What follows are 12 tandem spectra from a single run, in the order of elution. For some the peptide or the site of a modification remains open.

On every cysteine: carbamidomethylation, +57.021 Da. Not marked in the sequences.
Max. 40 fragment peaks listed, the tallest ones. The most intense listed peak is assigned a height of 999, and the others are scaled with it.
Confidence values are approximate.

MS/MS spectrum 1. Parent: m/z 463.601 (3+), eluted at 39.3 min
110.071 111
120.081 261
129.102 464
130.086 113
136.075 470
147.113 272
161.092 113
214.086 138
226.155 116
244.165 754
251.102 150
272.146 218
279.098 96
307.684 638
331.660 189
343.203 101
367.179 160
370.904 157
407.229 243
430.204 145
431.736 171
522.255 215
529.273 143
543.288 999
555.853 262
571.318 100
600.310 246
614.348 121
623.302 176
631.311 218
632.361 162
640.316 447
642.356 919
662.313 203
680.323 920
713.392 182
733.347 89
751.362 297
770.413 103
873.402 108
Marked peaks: 147.113 = y1 +K; 555.853 = y10++; 370.904 = y10+++; 279.098 = b2 +YD; 129.102 = y1-H2O; 130.086 = y1-NH3; 251.102 = a2; 136.075 = Imm-Y
Match: YDPVNKVNAIKK
P(correct): 0.60

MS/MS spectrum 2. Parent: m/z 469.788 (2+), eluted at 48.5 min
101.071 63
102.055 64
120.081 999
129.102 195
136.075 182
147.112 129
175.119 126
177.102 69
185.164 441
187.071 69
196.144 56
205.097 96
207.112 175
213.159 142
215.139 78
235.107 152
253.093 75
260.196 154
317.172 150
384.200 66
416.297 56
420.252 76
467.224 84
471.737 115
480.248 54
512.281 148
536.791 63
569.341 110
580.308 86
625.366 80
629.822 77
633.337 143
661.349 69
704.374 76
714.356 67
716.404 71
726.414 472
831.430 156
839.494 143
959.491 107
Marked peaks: 147.112 = y1 +K; 260.196 = y2 +L; 512.281 = y4 +HD; 625.366 = y5 +I; 726.414 = y6 +T; 839.494 = y7 +L; 420.252 = y7++; 213.159 = b2 +VL; 129.102 = y1-H2O; 185.164 = a2; 467.224 = internal TIHD
Match: VLTIHDLK
P(correct): 0.99
Modifications: none
Molecular formula: C43H75N11O12
Explained intensity: 36%
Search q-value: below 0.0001

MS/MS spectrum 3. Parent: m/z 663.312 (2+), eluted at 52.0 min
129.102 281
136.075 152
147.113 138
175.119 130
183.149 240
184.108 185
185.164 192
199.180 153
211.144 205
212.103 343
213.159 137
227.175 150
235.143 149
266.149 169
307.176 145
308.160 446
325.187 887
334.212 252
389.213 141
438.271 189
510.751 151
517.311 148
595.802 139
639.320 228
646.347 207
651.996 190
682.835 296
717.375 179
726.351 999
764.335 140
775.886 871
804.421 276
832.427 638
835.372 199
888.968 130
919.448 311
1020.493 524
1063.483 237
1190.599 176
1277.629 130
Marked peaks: 175.119 = y1 +R; 764.335 = y6; 835.372 = y7 +A; 1063.483 = y9 +DL; 235.143 = a2; 136.075 = Imm-Y
Match: VYDLACNDTVR
P(correct): 0.90
Modifications: only the fixed ones
Molecular formula: C55H88N16O20S
Explained intensity: 9%
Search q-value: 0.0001
Probably mixed in: NPIIVSSSGLTDSAEKNQK/3 at m/z 663.35, with 147.113 = y1; 212.103 = b2; 325.187 = b3; 389.213 = y3; 438.271 = b4; 517.311 = y4; 804.421 = y7; 919.448 = y8; 1020.493 = y9; 1190.599 = y11; 1277.629 = y12

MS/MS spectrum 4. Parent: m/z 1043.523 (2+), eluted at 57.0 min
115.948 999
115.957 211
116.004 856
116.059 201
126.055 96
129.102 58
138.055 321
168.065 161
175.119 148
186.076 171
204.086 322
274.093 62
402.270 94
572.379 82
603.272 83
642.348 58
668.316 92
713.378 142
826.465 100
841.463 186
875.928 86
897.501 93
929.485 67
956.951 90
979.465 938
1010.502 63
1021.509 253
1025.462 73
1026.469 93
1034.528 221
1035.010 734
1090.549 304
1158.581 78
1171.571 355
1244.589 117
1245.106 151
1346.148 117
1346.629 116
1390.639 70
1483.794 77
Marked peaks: 175.119 = y1 +R; 1483.794 = y15; 603.272 = b5; 929.485 = b8 +VNI; 1158.581 = b11 +GAT; 956.951 = y19-NH3++; 1034.528 = precursor-H2O++; 1035.010 = precursor-NH3++
Match: RETSEVNIGATPMGGSNPIR
P(correct): 0.60

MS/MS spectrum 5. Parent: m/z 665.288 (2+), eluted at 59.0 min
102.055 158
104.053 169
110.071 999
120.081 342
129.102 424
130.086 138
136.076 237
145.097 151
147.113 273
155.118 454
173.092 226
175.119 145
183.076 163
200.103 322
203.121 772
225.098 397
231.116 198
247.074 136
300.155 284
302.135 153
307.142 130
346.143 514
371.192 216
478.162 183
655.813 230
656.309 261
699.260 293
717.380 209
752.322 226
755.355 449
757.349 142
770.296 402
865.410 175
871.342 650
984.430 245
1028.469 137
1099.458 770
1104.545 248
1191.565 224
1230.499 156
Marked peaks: 147.113 = y1 +K; 307.142 = y2 +C; 699.260 = y5 +TCM; 770.296 = y6 +A; 871.342 = y7 +T; 984.430 = y8 +L; 1099.458 = y9 +D; 1230.499 = y10 +M; 231.116 = b2 +VM; 346.143 = b3 +D; 129.102 = y1-H2O; 130.086 = y1-NH3; 203.121 = a2; 104.053 = Imm-M
Match: VMDLTATCMCK
P(correct): 0.99
Modifications: only the fixed ones
Molecular formula: C52H92N14O18S4
Explained intensity: 43%
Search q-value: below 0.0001

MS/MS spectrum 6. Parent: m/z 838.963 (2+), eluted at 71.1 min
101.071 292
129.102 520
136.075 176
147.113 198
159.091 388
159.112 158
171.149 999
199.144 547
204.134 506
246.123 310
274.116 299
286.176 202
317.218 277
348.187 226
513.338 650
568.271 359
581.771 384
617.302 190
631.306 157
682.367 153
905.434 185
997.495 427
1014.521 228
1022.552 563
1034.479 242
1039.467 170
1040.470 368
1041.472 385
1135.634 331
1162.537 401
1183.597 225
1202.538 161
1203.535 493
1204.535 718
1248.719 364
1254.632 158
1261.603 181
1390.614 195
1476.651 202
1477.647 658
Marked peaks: 147.113 = y1 +K; 1022.552 = y9; 1135.634 = y10 +L; 1248.719 = y11 +L; 129.102 = y1-H2O; 101.071 = Imm-Q
Match: GSQGVLLGVDSEFIKK
P(correct): 0.90
Modifications: none
Molecular formula: C75H125N19O24
Explained intensity: 17%
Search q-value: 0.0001
Probably mixed in: VVSWYDNEIGYSNK/2 at m/z 837.39, with 199.144 = b2; 286.176 = b3; 348.187 = y3; 568.271 = y5; 1039.467 = y9; 1202.538 = y10

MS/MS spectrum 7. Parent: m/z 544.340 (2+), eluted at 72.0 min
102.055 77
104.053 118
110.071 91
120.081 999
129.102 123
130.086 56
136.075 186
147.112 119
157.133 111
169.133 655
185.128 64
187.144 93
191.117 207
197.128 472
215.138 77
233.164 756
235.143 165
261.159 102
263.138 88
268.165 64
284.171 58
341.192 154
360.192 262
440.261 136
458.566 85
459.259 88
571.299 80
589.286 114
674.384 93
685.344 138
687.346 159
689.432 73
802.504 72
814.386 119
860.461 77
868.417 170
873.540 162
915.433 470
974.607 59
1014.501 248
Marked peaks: 147.112 = y1 +K; 689.432 = y6; 802.504 = y7 +L; 873.540 = y8 +A; 215.138 = b2 +LT; 129.102 = y1-H2O; 130.086 = y1-NH3; 197.128 = b2-H2O; 268.165 = b3-H2O; 187.144 = a2
Match: LTALQSLITK
P(correct): 0.99
Modifications: none
Molecular formula: C49H90N12O15
Explained intensity: 18%
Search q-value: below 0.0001
Probably mixed in: FIPVYVTENMVGHK/3 at m/z 545.28, with 261.159 = b2; 284.171 = y2; 341.192 = y3; 440.261 = y4; 571.299 = y5; 685.344 = y6; 814.386 = y7; 915.433 = y8; 1014.501 = y9

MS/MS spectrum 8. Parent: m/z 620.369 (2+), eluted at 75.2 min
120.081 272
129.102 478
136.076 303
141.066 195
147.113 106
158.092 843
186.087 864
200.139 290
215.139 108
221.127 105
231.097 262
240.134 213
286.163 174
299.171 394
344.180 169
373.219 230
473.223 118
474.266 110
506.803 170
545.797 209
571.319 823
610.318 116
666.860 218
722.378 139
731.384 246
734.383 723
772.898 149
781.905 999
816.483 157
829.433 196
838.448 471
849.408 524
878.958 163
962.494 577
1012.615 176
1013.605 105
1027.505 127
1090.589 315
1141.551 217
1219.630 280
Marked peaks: 147.113 = y1 +K; 373.219 = y7++; 816.483 = y8 +A; 1012.615 = y10 +PV; 506.803 = y10++; 129.102 = y1-H2O; 200.139 = a2
Match: NLPVATDGIVLK
P(correct): 0.90
Modifications: none
Molecular formula: C56H98N14O17
Explained intensity: 13%
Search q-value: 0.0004
Probably mixed in: NAITELEKLDYPTPTR/3 at m/z 620.99, with 186.087 = b2; 299.171 = b3; 474.266 = y4; 571.319 = y5; 734.383 = y6; 849.408 = y7; 962.494 = y8; 1090.589 = y9; 1219.630 = y10

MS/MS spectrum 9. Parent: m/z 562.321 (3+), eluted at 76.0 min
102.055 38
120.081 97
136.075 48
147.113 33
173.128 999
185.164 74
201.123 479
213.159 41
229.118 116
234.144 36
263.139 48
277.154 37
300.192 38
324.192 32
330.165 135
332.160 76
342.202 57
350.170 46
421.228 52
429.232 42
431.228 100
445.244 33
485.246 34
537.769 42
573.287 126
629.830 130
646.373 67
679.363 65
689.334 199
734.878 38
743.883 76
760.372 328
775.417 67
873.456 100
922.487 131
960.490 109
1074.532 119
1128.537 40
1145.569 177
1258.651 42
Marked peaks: 147.113 = y1 +K; 201.123 = b2 +IS; 1128.537 = b12; 173.128 = a2
Match: ISITAIDGNDGALAILK
P(correct): 0.55
Probably mixed in: SLEVIANSLAGFNHSK/3 at m/z 562.96, with 234.144 = y2; 330.165 = b3; 429.232 = b4; 485.246 = y4; 689.334 = y6; 760.372 = y7; 873.456 = y8; 960.490 = y9; 1074.532 = y10; 1145.569 = y11; 1258.651 = y12

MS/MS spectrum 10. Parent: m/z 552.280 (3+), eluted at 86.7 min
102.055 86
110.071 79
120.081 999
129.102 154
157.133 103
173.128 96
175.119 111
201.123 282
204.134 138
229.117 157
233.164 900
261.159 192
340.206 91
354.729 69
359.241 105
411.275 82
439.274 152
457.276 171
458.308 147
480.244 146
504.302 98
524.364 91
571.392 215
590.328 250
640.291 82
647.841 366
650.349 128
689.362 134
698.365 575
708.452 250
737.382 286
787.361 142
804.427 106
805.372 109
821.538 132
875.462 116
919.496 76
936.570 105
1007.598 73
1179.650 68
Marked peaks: 204.134 = y2 +GK; 480.244 = y4 +FE; 650.349 = y6 +GI; 737.382 = y7 +S; 805.372 = b7; 129.102 = y1-H2O; 640.291 = b6-H2O; 787.361 = b7-H2O; 102.055 = a1; 120.081 = Imm-F
Match: EGDKVEFLSGIFEGK
P(correct): 0.90
Modifications: none
Molecular formula: C75H115N17O25
Explained intensity: 30%
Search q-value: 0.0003

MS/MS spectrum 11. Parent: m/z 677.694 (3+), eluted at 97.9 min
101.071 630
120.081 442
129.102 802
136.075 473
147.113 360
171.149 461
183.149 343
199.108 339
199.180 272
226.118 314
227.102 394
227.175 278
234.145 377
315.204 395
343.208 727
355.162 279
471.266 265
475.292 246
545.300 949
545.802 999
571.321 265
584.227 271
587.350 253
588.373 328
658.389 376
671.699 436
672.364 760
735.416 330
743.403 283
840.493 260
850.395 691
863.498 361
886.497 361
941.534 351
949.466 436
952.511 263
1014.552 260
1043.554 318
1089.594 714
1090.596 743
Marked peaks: 343.208 = y3 +PAR; 571.321 = y5 +ID; 672.364 = y6 +T; 1043.554 = y10; 471.266 = b4-NH3; 101.071 = a1; 671.699 = precursor-H2O+++; 120.081 = Imm-F
Match: QFVLFPQQSGNLTIDPAR
P(correct): 0.60

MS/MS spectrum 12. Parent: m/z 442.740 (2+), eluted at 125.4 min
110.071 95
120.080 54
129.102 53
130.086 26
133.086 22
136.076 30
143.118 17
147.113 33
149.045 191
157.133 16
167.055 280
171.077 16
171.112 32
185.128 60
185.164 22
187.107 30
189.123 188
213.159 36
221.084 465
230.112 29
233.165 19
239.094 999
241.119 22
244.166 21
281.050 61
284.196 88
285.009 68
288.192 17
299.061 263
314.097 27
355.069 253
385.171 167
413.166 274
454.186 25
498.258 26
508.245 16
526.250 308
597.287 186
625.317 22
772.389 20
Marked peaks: 189.123 = y2 +LG; 288.192 = y3 +V; 314.097 = b3 +(pyro)-QSD; 413.166 = b4 +V; 526.250 = b5 +L; 597.287 = b6 +A; 171.112 = y2-H2O; 508.245 = b5-H2O; 171.077 = a2; 385.171 = a4; 498.258 = a5; 284.196 = internal VLA
Match: (pyro)-QSDVLAVLG
P(correct): 0.99
Modifications: cyclisation to pyroglutamate on the N-terminus
Molecular formula: C39H65N9O14
Explained intensity: 29%
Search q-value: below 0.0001

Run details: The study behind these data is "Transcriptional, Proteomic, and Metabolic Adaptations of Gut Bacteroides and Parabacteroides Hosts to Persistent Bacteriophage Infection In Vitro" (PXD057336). Digest: trypsin. Acquisition details: instrument Orbitrap Exploris 480, fragmentation HCD.